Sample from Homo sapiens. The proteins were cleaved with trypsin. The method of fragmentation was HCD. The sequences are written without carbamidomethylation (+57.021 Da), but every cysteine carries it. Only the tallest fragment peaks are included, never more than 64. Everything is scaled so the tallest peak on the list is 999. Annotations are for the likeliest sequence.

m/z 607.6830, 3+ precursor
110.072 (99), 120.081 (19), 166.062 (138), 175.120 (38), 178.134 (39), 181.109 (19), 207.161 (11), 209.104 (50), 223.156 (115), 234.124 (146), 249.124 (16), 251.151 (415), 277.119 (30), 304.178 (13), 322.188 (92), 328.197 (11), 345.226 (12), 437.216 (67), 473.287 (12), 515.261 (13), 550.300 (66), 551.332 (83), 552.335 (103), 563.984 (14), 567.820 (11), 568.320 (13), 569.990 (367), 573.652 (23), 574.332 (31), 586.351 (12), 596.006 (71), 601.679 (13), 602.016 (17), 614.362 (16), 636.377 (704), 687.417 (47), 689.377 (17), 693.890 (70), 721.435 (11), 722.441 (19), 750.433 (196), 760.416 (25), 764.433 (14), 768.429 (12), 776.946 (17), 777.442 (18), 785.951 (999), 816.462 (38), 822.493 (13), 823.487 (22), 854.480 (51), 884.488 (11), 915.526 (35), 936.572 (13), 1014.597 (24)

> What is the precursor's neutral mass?
In daltons, 1820.027, from (m/z − 1.00728) × 3.

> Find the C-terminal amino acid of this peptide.
Arginine, written R.

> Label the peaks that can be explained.
- y1, 175.120
- y3, 345.226
- y4, 473.287
- y5, 574.332
- y6, 687.417
- y7, 816.462
- y8, 915.526
- y9, 1014.597
- y11(2+), 636.377
- y12(2+), 693.890
- y13(2+), 750.433
- y14(2+), 785.951
- y15(2+), 854.480
- y15(3+), 569.990
- b2, 251.151
- b3, 322.188
- b5, 550.300
- b10(2+), 567.820
- y3-NH3, 328.197
- y14-H2O(2+), 776.946
- y14-NH3(2+), 777.442
- b3-H2O, 304.178
- a2, 223.156
- p-H2O(3+), 601.679
- int(HA-CO), 181.109
- int(HA), 209.104
- int(HALD), 437.216
- imm H, 110.072
- b10(2+) iso1, 568.320
- p-H2O(3+) iso1, 602.016

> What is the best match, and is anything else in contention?
#1 LHALDTRVVELTQGLR 0.99